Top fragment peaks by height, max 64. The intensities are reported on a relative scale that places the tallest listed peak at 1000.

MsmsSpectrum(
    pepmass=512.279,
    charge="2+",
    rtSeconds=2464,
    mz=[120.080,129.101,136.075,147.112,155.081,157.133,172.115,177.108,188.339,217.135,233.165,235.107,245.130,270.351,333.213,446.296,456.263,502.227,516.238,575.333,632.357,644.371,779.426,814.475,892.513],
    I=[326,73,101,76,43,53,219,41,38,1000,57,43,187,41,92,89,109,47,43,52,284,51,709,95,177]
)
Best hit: MLFGELSVK
Match probability: 0.99
Modified residues: none
Monoisotopic mass: 1022.5471 Da
Intensity explained: 76%
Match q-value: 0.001
Observed mass: 1022.543 Da
Stretches of unproven order: S7-V8
Fragment ions:
  147.112 y1
  333.213 y3
  446.296 y4
  575.333 y5
  632.357 y6
  779.426 y7
  892.513 y8
  245.130 b2
  129.101 y1-H2O
  217.135 a2
  120.080 F immonium

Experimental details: Proteins were proteolysed with trypsin. Recorded with HCD fragmentation (instrument: Orbitrap Exploris 480).